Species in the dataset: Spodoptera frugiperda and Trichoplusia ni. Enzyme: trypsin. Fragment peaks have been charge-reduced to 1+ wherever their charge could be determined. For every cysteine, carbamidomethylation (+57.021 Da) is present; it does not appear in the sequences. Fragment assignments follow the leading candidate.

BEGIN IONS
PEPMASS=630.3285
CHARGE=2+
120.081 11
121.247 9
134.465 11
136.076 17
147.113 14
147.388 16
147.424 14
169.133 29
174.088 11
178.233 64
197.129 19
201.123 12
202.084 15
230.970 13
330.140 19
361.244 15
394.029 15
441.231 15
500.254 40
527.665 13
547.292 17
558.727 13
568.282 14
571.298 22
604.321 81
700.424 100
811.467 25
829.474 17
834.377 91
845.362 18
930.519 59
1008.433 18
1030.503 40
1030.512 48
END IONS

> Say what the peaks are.
147.113 -> y1 +K | 361.244 -> y3 +TL | 700.424 -> y6 +PLE | 829.474 -> y7 +E | 930.519 -> y8 +T | 202.084 -> b2 +NS | 330.140 -> b3 +Q | 811.467 -> y7-H2O | 174.088 -> a2 | 441.231 -> int. TEPL

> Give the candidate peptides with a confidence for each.
NSQTEPLETLK [99%]

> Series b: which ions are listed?
b2 and b3.

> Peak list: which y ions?
y1, y3, y6, y7 and y8.

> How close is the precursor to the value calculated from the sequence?
m/z (calc) = 630.3275; error = +1.5 ppm.

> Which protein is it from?
Uncharacterized protein LOC113498787 (LOC113498787, A0A7E5W2J8, Trichoplusia ni), residues 611 to 621.